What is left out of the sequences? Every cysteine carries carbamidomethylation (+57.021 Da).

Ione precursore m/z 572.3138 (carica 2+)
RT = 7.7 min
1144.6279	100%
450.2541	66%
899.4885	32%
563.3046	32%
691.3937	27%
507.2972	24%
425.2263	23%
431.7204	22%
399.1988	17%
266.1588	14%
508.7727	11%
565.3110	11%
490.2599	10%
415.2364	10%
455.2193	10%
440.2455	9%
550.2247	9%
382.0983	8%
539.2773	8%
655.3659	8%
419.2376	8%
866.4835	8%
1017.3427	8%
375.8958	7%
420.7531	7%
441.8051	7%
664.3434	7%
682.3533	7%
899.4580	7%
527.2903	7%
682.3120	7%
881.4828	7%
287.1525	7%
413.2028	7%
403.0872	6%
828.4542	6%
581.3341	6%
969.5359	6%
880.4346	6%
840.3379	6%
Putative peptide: MLAHKDTTVK
Estimated confidence: 0.99
PTMs: none | Molecular formula: C49H86N14O15S | Monoisotopic mass: 1142.6118 Da | Precursor mass error: +1.1 ppm | Matched intensity: 35% | Cleavages seen: 5 of 9 | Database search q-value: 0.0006 | From protein: Dihydrolipoyl dehydrogenase (lpdA-2, Q57AY0) | Protein positions: 82-91 | Protein's organism: Brucella abortus
Assigned peaks: b7++ at 399.1988 | y8++ at 450.2541 | b9-H2O++ at 490.2599 | y5 at 563.3046 | b5 at 581.3341 | y6 at 691.3937 | y7 at 828.4542 | b8-H2O at 880.4346 | y8-H2O at 881.4828 | y8 at 899.4885

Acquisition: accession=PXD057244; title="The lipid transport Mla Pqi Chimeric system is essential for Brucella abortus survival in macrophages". Derived from Brucella abortus. Conditions of this sample: material: cell lysate; extract: Strep-tag affinity pull-down of MpcA (MagStrep XT beads). The digestion used trypsin. The measurements were made on timsTOF Pro.